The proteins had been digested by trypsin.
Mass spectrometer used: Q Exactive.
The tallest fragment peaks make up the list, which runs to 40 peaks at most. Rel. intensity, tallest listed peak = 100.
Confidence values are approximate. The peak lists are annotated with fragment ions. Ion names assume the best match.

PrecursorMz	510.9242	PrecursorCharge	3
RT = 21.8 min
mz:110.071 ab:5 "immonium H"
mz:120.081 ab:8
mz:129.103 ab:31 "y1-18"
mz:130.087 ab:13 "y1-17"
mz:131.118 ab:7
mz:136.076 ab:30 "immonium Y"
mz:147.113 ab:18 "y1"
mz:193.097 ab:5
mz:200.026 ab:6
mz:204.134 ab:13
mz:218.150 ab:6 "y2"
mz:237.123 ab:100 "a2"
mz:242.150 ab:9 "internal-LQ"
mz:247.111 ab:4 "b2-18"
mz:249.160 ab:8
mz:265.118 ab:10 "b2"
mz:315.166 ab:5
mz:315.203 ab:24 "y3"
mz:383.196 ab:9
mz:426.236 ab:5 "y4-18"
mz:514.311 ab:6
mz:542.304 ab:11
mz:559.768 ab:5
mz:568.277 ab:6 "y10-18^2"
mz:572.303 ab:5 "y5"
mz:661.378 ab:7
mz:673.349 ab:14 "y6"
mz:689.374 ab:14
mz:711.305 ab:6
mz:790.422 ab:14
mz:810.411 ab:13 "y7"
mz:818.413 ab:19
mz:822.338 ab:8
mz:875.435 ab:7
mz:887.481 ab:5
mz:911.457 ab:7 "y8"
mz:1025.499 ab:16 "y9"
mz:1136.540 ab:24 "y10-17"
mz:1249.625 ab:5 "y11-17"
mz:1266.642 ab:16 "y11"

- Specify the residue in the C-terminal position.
  Residue: lysine (K).

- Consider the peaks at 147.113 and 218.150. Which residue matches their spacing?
  Gap of 71.037 observed, consistent with residue mass 71.037 for alanine (A).

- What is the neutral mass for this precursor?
  The calculation (m/z − 1.00728) × 3 returns 1529.751 Da.

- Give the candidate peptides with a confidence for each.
  1. TYLQNTHTQEPAK (very strong)